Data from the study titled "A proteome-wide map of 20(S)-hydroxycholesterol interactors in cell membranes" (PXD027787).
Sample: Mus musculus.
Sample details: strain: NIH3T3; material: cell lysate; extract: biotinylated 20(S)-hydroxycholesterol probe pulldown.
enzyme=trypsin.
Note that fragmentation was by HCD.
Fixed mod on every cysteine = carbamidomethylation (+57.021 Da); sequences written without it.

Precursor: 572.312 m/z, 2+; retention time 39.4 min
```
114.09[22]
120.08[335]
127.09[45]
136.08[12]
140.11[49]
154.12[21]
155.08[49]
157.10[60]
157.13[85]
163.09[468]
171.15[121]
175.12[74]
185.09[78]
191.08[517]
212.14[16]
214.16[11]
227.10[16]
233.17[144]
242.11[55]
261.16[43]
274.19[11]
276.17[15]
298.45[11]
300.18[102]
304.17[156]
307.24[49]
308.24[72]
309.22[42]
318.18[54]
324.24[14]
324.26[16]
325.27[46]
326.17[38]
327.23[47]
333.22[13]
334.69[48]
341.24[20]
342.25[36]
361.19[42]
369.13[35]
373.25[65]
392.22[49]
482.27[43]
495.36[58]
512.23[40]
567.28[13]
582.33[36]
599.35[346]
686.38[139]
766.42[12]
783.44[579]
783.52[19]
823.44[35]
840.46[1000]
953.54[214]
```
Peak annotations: 175.12 = y1 +R; 274.19 = y2 +V; 373.25 = y3 +V; 599.35 = y5 +PE; 300.18 = y5++; 686.38 = y6 +S; 783.44 = y7 +P; 392.22 = y7++; 840.46 = y8 +G; 953.54 = y9 +I; 191.08 = b1 +[+43.0058]-F; 304.17 = b2 +I; 361.19 = b3 +G; 582.33 = y5-NH3; 334.69 = y6-H2O++; 823.44 = y8-NH3; 163.09 = a1; 276.17 = a2; 127.09 = internal GP-CO; 155.08 = internal GP; 157.10 = internal PS-CO; 185.09 = internal PS; 227.10 = internal PE; 242.11 = internal GPS; 326.17 = internal PEV; 120.08 = F immonium
Candidates: {"[+43.0058]-FIGPSPEVVR": 0.90}
Theoretical neutral mass: 1142.6084 Da
Bonds covered: 8 of 9
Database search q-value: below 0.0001
Observed mass: 1142.609 Da
Stretches of unproven order: P6-E7